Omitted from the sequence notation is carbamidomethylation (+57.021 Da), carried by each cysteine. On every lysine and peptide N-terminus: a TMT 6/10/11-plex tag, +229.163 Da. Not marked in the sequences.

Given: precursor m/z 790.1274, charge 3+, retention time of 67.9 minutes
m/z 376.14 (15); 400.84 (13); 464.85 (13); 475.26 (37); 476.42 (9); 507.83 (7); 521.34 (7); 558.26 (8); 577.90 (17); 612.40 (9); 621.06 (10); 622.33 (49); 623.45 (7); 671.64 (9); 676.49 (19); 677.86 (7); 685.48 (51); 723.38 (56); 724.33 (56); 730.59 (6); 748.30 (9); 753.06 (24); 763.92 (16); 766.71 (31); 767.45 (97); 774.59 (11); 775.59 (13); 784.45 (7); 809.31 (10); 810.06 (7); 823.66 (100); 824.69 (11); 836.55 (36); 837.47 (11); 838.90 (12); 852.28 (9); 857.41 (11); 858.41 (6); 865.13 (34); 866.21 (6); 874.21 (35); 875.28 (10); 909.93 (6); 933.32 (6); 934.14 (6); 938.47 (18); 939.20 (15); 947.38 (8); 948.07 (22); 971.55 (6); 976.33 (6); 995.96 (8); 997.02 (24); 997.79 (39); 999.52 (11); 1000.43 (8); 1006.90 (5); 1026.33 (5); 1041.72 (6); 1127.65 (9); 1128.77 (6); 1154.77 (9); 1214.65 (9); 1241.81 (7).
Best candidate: GRDLEQILSQYITFVK
Estimated probability: 0.99
Mods: only the fixed ones; Molecular formula: C103[13C]8H180N24[15N]2O30; Monoisotopic mass: 2367.3568 Da; Precursor mass error: +1.5 ppm; Bonds covered: 12 of 15; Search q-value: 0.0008; Protein: Uridine-cytidine kinase 2 (UCK2, Q9BZX2); Protein's organism: Homo sapiens; Observed mass: 2367.360 Da; Order not fixed by the main ion series: G1-D3, L4-E5
Peaks accounted for:
- y1, 376.14
- y2, 475.26
- y3, 622.33
- y4, 723.38
- y5, 836.55
- y6, 999.52
- y7, 1127.65
- y8, 1214.65
- b3, 558.26
- b5^2, 400.84
- b6^2, 464.85
- b7^2, 521.34
- b8^2, 577.90
- b10^2, 685.48
- b11^2, 766.71
- b12^2, 823.66
- b13^2, 874.21
- b14^2, 947.38
- b15^2, 997.02
- b9-18^2, 612.40
- b10-18^2, 676.49
- b13-18^2, 865.13
- b14-18^2, 938.47
- y2 isotope, 476.42
- y3 isotope, 623.45
- y5 isotope, 837.47
- y6 isotope, 1000.43
- y7 isotope, 1128.77

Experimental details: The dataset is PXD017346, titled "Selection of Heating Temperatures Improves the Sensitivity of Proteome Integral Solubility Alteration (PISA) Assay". The sample was taken from Homo sapiens. Sample details: material: cell line lysate. The enzyme used for digestion was trypsin. Measured on Orbitrap Fusion (CID). The fragment scans are low resolution (about ±0.5 m/z).